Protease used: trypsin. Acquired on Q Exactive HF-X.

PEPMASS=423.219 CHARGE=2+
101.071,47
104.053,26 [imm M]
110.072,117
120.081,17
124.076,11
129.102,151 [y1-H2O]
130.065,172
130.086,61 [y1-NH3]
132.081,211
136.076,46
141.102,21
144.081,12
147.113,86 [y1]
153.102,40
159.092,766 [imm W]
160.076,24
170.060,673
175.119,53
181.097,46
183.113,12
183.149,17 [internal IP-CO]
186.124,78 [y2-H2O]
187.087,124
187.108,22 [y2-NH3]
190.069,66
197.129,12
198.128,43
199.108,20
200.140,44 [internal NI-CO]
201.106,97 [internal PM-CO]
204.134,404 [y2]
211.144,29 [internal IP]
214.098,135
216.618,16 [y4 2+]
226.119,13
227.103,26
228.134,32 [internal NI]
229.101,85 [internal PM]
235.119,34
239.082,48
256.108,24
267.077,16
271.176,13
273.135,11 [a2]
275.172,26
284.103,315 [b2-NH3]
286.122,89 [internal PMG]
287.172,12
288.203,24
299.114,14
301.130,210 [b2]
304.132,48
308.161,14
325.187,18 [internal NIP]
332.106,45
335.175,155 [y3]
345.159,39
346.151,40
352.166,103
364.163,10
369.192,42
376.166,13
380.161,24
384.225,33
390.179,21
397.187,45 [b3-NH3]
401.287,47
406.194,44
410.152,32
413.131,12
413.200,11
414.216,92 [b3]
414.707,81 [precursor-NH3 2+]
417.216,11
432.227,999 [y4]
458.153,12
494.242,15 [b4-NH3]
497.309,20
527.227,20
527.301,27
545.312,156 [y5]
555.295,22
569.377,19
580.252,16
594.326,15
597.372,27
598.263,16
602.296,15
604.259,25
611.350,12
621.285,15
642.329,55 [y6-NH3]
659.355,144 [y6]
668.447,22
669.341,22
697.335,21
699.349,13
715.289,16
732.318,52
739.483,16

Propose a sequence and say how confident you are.
WNIPMGK
Confidence: 0.99

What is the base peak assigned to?
Ion y4 is the peak at m/z 432.227: the last 4 residues (PMGK), charge 1+.

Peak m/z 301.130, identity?
The signal at m/z 301.130 corresponds to b2, namely the first 2 residues (WN), charge 1+.